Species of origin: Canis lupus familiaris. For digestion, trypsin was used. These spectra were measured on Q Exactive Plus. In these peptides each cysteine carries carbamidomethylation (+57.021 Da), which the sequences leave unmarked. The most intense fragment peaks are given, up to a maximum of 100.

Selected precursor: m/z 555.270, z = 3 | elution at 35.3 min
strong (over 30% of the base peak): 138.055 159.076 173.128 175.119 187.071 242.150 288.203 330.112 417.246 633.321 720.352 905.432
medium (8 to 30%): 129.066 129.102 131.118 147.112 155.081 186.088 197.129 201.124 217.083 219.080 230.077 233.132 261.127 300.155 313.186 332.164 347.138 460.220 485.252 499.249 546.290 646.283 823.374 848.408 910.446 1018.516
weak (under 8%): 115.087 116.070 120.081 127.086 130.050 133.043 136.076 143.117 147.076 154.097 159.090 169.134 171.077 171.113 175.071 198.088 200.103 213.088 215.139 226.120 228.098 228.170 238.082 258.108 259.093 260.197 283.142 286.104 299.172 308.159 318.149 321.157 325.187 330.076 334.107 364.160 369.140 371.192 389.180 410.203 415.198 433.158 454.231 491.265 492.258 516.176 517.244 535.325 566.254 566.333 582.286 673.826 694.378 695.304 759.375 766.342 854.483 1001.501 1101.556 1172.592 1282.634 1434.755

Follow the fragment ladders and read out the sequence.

Charge 3+ and m/z 555.270 put the neutral mass of the precursor at 1662.788 Da.

y series from the C-terminal end, starting value H2O + H+ (19.018):
y1 175.119: +156.101 = R
y2 288.203: +113.084 = L/I
y3 417.246: +129.043 = E
y4 546.290: +129.044 = E
y5 633.321: +87.031 = S
y6 720.352: +87.031 = S
y7 848.408: +128.056 = Q
y8 905.432: +57.024 = G
y9 1018.516: +113.084 = L/I
Step from the last y ion to MH+: 645.28 = an unassigned stretch

b series, reading in from the N-terminus, initial value a proton (1.007):
b ion 187.071: +186.064 = tentatively W, or A + D, or E + G, order unknown
b ion 300.155: +113.084 = L/I
b ion 499.249: +199.094 = tentatively A + Q, order unknown
b ion 646.283: +147.034 = M(+15.99)
b ion 759.375: +113.092 = L/I

Result: [186.064 Da]L[199.094 Da]M(ox)LGQSSEELR, incomplete where a mass is shown. L stands for leucine or isoleucine, which have the same mass.

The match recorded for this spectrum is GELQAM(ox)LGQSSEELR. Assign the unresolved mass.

GE accounts for the 186.064 gap (calc. 186.064).
QA accounts for the 199.094 gap (calc. 199.096).
The peptide's calculated mass is 1662.788 Da.

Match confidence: firm
Interpreted peaks: 143.117 = int LG-CO, 147.076 = int SS-CO, 159.076 = a(2)+, 171.113 = int LG, 175.071 = int SS, 175.119 = y(1)+, 186.088 = int GQ, 187.071 = b(2)+, 200.103 = int QA, 217.083 = int SE, 219.080 = int AM(ox), 233.132 = int M(ox)L-CO, 242.150 = int LQ, 259.093 = int EE, 261.127 = int M(ox)L, 288.203 = y(2)+, 299.172 = int LGQ, 300.155 = b(3)+, 308.159 = y(5)-H2O++, 313.186 = int LQA, 318.149 = int M(ox)LG, 332.164 = int AM(ox)L, 347.138 = int QAM(ox), 371.192 = int ELQ, 410.203 = b(4)-H2O+, 417.246 = y(3)+, 433.158 = int SSEE, 460.220 = int LQAM(ox), 499.249 = b(5)+, 546.290 = y(4)+, 582.286 = b(6)-CH4SO+, 633.321 = y(5)+, 646.283 = b(6)+, 673.826 = y(12)-H2O++, 720.352 = y(6)+, 759.375 = b(7)+, 848.408 = y(7)+, 905.432 = y(8)+, 1018.516 = y(9)+, 1101.556 = y(10)-CH4SO+, 1172.592 = y(11)-CH4SO+